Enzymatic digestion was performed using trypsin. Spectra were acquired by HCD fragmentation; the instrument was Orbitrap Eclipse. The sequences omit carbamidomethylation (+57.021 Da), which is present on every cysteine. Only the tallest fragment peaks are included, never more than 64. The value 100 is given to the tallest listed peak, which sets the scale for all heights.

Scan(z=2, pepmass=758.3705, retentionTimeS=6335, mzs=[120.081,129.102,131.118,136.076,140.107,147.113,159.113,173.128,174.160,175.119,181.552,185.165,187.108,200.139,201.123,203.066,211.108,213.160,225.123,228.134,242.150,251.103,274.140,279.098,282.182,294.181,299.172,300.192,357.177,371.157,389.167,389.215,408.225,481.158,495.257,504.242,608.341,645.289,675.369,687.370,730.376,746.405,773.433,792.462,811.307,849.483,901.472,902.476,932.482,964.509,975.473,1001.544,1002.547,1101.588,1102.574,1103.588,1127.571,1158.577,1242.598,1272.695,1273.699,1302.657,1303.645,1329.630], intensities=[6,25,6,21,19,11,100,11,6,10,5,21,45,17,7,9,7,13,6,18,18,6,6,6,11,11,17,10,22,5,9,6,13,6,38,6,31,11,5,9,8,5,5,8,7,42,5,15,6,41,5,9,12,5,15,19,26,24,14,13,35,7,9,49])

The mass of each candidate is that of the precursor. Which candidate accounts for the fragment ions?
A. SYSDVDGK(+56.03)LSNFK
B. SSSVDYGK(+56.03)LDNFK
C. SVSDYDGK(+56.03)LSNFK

C, namely SVSDYDGK(+56.03)LSNFK.

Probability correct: 90%
Assignments: [(120.081, "immonium F"), (129.102, "y1-H2O"), (136.076, "immonium Y"), (147.113, "y1"), (159.113, "a2"), (173.128, "int LS-CO"), (187.108, "b2"), (201.123, "int LS"), (203.066, "int SD"), (242.150, "int GK(+56.03)"), (251.103, "int DY-CO"), (274.140, "b3"), (279.098, "int DY"), (294.181, "y2"), (357.177, "int DGK(+56.03)"), (371.157, "b4-H2O"), (389.167, "b4"), (408.225, "y3"), (481.158, "int SDYD"), (495.257, "y4"), (608.341, "y5"), (792.462, "y6"), (849.483, "y7"), (964.509, "y8"), (1127.571, "y9"), (1242.598, "y10"), (1329.630, "y11")]